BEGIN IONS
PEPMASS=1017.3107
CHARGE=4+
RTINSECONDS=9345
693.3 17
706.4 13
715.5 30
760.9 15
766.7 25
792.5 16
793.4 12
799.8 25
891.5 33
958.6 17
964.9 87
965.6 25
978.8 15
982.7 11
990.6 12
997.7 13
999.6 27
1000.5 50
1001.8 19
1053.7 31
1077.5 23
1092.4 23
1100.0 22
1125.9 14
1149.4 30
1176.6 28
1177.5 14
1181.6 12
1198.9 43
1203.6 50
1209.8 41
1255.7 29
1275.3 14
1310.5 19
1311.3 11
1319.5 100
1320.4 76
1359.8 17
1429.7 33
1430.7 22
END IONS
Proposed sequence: QVNVPTIN(+0.98)GVFGILPQHVPTLAVLQPGVVSVVVNDSETK (confidence 0.60) or QVN(+0.98)VPTINGVFGILPQHVPTLAVLQPGVVSVVVNDSETK (confidence 0.15) or Q(+0.98)VNVPTINGVFGILPQHVPTLAVLQPGVVSVVVNDSETK (confidence 0.05) or none of these (confidence 0.20)
Same sequence; the site is what is uncertain.
Precursor neutral mass: 4065.214 Da
Peak assignments for the leading candidate:
ion	m/z
b_25 2+	1319.5
b_23 2+	1198.9
y_35 3+ or b_12-H2O	1209.8
y_8	891.5
y_14	1429.7
y_14 2+	715.5
b_22 2+	1149.4
b_24 2+	1255.7
y_11	1176.6
y_10	1077.5
y_14 iso1	1430.7
y_6	693.3
y_7	792.5
y_11 iso1	1177.5
y_22 2+	1125.9
b_19-H2O 2+	997.7
y_9	990.6

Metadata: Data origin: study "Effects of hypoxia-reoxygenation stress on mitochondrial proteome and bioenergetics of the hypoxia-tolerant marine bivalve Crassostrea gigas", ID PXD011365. The sample material stems from Magallana gigas. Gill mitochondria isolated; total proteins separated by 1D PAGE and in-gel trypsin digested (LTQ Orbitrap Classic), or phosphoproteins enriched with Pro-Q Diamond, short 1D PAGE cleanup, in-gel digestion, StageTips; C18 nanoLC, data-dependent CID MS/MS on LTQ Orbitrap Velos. Experimental condition: material: gill mitochondria; extract: phosphoprotein-enriched mitochondrial proteins. Proteins were cut into peptides with trypsin. Peptides were fragmented with CID. Fragments were measured at unit resolution, so match them within 0.5 m/z.